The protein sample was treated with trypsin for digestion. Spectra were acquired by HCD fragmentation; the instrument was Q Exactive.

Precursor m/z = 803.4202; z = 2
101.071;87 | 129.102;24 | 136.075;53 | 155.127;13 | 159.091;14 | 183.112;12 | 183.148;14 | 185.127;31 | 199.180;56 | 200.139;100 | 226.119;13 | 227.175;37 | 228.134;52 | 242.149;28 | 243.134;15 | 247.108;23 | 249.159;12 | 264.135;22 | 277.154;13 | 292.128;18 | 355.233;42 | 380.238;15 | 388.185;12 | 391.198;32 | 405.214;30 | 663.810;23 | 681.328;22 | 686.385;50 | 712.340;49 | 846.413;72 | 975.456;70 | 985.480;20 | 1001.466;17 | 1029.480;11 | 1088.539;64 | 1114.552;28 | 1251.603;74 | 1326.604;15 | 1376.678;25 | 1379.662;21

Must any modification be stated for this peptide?
Yes. Present: carbamidomethylation on C7 and a heavy SILAC label on R12.

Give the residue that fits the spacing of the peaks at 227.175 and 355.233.
The step is 128.058; glutamine (Q) has residue mass 128.059 and matches it.

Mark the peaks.
Imm-Q 101.071
Imm-Y 136.075
y1 185.127
a2 199.180
int PQ 226.119
b2 227.175
int LQ 242.149
int LE 243.134
int YL-28 249.159
int QY-28 264.135
int YL 277.154
int QY 292.128
b3 355.233
int LQY 405.214
y10-18(2+) 681.328
y5 686.385
y6 846.413
y7 975.456
y8 1088.539
y9 1251.603
y10 1379.662

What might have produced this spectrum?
{"ILQYLEC(cam)PQYLR(+10)": "very high, 99%"}

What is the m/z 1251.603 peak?
m/z 1251.603 represents y9, namely the last 9 residues (YLECPQYLR), charge 1+.

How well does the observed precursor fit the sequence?
m/z (calc) = 803.4203; error = -0.1 ppm.